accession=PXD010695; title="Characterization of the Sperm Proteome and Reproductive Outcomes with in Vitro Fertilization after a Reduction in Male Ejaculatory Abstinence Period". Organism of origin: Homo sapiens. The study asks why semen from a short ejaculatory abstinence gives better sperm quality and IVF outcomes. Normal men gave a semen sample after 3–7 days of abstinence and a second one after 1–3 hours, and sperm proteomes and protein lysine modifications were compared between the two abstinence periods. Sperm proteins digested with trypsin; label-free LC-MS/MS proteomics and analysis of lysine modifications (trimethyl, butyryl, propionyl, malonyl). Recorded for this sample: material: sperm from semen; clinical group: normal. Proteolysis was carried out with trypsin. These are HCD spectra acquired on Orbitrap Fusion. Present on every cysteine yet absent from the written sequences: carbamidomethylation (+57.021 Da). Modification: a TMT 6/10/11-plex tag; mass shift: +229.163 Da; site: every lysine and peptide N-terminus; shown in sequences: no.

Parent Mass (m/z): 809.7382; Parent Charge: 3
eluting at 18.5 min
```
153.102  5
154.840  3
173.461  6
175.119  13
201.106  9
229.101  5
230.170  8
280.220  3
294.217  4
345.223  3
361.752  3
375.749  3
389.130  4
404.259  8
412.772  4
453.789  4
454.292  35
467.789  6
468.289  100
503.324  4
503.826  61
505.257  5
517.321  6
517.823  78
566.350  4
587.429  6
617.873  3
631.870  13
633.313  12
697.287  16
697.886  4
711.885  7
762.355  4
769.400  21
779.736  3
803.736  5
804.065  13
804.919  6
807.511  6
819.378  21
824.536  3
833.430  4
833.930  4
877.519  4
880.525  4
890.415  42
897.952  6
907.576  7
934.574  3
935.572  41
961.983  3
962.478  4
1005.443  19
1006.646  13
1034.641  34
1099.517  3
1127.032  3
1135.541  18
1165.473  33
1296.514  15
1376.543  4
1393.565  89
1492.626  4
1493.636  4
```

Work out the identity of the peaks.
b4^2 (468.289); y12 (1393.565); b5^2 (517.823); y8 (890.415); b4 (935.572); b5 (1034.641); y10 (1165.473); y7 (819.378); b9^2 (769.400); y9 (1005.443); y12^2 (697.287); y11 (1296.514); precursor-NH3^3 (804.065); y1 (175.119); a5 (1006.646); b7^2 (631.870); y5 (633.313); int(PM-CO) (201.106); cleaved tag (230.170); b3^2 (404.259); b8^2 (711.885); a4 (907.576); b12^2 (897.952); b10^2 (804.919); b3 (807.511); b1 (587.429); int(PM) (229.101); y4 (505.257); precursor-H2O^3 (803.736); y6 (762.355); b11^2+i (833.930); int(PMC) (389.130); y12-NH3 (1376.543); y13+i (1493.636); y13 (1492.626); b13^2+i (962.478); b11^2 (833.430); b6^2 (566.350); b1^2 (294.217); b2^2 (375.749); b13^2 (961.983); y3 (345.223)

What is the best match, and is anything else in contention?
KYGQVPMCDAGEQCAVR 99%